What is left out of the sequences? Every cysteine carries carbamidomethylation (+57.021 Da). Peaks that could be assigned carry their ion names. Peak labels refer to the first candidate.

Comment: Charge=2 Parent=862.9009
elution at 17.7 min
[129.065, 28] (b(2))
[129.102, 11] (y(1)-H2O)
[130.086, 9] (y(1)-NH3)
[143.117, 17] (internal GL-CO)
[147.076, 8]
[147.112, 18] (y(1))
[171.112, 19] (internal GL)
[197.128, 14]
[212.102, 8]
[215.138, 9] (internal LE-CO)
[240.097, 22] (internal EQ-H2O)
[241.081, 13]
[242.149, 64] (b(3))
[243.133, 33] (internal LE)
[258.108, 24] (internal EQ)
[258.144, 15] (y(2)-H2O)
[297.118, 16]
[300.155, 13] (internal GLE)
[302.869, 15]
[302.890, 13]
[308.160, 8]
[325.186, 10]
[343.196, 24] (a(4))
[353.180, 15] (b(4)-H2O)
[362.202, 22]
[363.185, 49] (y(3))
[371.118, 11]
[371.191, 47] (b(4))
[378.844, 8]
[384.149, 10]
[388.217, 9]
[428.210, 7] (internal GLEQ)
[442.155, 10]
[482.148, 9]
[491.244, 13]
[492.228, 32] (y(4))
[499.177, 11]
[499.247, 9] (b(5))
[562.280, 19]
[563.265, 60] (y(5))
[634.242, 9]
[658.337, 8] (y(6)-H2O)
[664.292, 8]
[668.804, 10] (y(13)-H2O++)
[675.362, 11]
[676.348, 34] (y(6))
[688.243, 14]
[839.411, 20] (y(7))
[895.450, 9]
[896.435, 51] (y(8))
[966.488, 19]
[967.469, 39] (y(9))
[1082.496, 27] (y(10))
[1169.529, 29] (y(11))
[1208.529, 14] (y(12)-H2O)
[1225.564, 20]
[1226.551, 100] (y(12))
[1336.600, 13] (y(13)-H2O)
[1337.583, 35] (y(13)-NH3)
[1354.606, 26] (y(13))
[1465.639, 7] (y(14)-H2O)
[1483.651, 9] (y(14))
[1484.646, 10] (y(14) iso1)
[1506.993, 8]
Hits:
1. AGLEQGSDAGYLAESQ(deam)K (prob. 0.95)
Molecular formula: C72H113N19O30
Calculated monoisotopic mass: 1723.7901 Da
Mass error: -1.6 ppm
Explained intensity: 75%
Backbone bonds with an ion: 14 of 16
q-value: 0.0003
Source protein: Trifunctional enzyme subunit alpha, mitochondrial (Hadha, Q8BMS1)
Position in protein: 310-326
Taxon: Mus musculus
Measured neutral mass: 1723.787 Da
Stretches of unproven order: A1-G2, S15-Q16

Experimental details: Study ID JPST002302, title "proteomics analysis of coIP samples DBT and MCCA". Sampled organism(s): Mus musculus. Enzyme used for proteolysis: trypsin. Spectra were acquired by HCD fragmentation; the instrument was Q Exactive.